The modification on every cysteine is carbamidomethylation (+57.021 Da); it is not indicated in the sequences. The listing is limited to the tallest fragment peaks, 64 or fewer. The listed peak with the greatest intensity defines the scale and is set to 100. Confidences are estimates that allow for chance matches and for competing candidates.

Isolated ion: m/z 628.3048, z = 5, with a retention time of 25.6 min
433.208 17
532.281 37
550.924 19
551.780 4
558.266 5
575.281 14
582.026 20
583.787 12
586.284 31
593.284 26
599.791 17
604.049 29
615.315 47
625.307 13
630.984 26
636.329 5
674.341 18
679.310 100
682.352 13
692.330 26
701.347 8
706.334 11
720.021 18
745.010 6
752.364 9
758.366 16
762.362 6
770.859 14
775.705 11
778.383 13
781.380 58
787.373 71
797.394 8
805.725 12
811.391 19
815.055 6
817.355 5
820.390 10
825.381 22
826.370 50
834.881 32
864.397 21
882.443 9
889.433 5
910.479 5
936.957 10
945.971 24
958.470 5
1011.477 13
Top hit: LRPEGEEAEKEDEHKIPNGNSVM(+15.99)VEER
Confidence: 99%
Modifications: oxidation on M23 | Molecular formula: C129H209N39O50S | Monoisotopic mass: 3136.4731 Da | Error: +4.6 ppm | Backbone bonds with an ion: 14 of 26 | Neutral mass: 3136.488 Da | Order not fixed by the main ion series: L1-E6, K10-D12, E13-H14, P17-N18, G19-N20, E25-R27
Annotation:
433.208 17 y3+
532.281 37 y4+
550.924 19 ?
551.780 4 ?
558.266 5 ?
575.281 14 ?
582.026 20 ?
583.787 12 ?
586.284 31 ?
593.284 26 b15+++
599.791 17 ?
604.049 29 ?
615.315 47 y5-CH4SO+
625.307 13 ?
630.984 26 b16+++
636.329 5 ?
674.341 18 ?
679.310 100 y5+
682.352 13 b6+
692.330 26 b12++
701.347 8 b18+++
706.334 11 ?
720.021 18 ?
745.010 6 ?
752.364 9 ?
758.366 16 b20+++
762.362 6 ?
770.859 14 ?
775.705 11 ?
778.383 13 y6+
781.380 58 ?
787.373 71 b21+++
797.394 8 ?
805.725 12 ?
811.391 19 b7+
815.055 6 ?
817.355 5 ?
820.390 10 b22+++
825.381 22 b14++
826.370 50 ?
834.881 32 ?
864.397 21 ?
882.443 9 b8+
889.433 5 b15++
910.479 5 ?
936.957 10 b16-H2O++
945.971 24 b16++
958.470 5 ?
1011.477 13 b9+

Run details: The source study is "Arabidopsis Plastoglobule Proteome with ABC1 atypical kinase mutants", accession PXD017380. The sample comes from Arabidopsis thaliana. Experimental condition: strain: Col-0; time: 2.5 weeks growth; medium: soil, 16 hour photoperiod. Digestion of the proteins employed trypsin. Mass spectrometer used: Q Exactive.